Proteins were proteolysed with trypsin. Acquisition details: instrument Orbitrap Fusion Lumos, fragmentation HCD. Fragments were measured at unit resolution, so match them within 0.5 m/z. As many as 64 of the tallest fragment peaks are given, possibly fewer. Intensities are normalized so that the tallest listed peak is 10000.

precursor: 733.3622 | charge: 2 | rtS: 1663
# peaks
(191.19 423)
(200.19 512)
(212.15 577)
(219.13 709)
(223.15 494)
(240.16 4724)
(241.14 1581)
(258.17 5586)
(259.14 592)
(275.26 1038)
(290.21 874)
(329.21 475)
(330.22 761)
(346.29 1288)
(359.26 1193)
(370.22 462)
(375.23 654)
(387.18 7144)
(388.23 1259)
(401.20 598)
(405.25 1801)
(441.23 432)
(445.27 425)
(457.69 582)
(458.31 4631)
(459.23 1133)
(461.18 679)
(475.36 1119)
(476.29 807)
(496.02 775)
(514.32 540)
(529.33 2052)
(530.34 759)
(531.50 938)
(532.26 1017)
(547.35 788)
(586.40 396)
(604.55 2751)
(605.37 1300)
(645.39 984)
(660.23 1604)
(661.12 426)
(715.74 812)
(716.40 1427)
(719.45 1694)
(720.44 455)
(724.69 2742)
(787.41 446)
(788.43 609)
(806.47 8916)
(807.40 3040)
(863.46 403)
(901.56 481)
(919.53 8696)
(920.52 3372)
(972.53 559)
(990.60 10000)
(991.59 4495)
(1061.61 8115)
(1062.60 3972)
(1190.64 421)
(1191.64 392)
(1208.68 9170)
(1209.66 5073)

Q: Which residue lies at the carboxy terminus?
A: It is lysine (K).

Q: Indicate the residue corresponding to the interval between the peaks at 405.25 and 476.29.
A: The distance between the peaks is 71.04, which fits the residue mass of alanine (A), 71.04.

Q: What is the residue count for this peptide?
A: 13 amino acid residues.

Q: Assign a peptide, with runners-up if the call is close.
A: EQFAALSDEEAKK
Confidence: very high, 99%
Not ruled out: none found

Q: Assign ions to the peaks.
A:
y2: 275.26
y3: 346.29
y4: 475.36
y6: 719.45
y7: 806.47
y8: 919.53
y9: 990.60
y9++: 496.02
y10: 1061.61
y10++: 531.50
y11: 1208.68
b2: 258.17
b3: 405.25
b4: 476.29
b5: 547.35
y3-NH3: 329.21
y5-H2O: 586.40
y7-H2O: 788.43
y8-H2O: 901.56
y9-H2O: 972.53
y11-H2O: 1190.64
b2-H2O: 240.16
b3-H2O: 387.18
b4-H2O: 458.31
b5-H2O: 529.33
p-H2O++: 724.69
y6 isotope: 720.44
y7 isotope: 807.40
y8 isotope: 920.52
y10 isotope: 1062.60
y11 isotope: 1209.66

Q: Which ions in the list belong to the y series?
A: y2, y3, y4, y6, y7, y8, y9, y10 and y11.

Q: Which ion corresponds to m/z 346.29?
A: m/z 346.29 is y3: the last 3 residues (AKK), charge 1+.

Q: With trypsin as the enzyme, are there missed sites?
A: The chain stayed uncut after K12, which makes 1.